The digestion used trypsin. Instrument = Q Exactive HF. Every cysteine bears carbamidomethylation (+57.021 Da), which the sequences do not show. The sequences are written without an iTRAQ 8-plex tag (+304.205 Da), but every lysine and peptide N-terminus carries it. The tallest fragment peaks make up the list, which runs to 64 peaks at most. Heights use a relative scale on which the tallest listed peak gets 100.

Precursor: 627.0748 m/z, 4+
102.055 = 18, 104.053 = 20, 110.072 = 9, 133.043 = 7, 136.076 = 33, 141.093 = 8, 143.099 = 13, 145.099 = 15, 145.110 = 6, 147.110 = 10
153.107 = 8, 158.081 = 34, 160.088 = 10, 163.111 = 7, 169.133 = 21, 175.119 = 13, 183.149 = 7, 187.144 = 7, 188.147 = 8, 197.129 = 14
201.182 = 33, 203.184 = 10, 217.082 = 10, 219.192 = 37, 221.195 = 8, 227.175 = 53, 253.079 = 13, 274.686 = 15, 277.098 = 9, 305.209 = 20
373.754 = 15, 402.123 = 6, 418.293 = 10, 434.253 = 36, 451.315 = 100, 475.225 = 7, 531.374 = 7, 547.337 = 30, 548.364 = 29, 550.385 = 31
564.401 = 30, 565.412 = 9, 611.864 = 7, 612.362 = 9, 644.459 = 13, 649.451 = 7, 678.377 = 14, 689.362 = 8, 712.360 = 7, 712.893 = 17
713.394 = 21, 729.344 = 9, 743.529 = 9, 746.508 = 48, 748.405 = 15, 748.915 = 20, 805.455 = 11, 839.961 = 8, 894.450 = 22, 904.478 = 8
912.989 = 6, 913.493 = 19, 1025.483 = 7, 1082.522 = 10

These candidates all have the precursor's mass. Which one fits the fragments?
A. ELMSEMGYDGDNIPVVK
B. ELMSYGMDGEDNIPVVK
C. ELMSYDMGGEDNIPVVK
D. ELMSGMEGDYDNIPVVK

ELMSEMGYDGDNIPVVK, labeled A. Ion types: b and y; matched: 11 for A, 8 for B, 8 for C and 9 for D.

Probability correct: 0.99
Fragment annotation: 451.32 (y1), 550.39 (y2), 649.45 (y3), 746.51 (y4), 373.75 (y4 2+), 434.25 (b1), 547.34 (b2), 678.38 (b3), 894.45 (b5), 1025.48 (b6), 1082.52 (b7), 402.12 (int DGDN), 102.06 (immonium E), 104.05 (immonium M), 136.08 (immonium Y), 305.21 (cleaved tag)